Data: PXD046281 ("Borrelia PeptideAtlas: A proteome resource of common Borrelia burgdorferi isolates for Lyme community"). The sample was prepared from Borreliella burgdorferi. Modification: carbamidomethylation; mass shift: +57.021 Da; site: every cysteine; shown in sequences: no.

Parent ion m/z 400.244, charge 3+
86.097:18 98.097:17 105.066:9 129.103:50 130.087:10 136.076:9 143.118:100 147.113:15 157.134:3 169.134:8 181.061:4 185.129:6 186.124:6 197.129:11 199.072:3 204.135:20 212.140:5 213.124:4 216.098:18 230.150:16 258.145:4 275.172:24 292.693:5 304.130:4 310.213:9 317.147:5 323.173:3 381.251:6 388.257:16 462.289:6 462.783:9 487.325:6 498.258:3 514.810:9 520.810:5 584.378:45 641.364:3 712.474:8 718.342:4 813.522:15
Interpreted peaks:
* 147.113 = y1 +K
* 275.172 = y2 +Q
* 388.257 = y3 +I
* 230.150 = y4^2+ +A
* 514.810 = y9^2+
* 462.783 = b8^2+
* 129.103 = y1-18
* 130.087 = y1-17
* 258.145 = y2-17
* 143.118 = a1
* 157.134 = int AI-28
* 185.129 = int AI
* 86.097 = imm(L/I)
Top hit: (ac)-KNN(deam)VLKAIQK
Probability correct: 50%
Lower-ranked matches: (ac)-KN(deam)NVLKAIQK (45%)
Same sequence; the site is what is uncertain.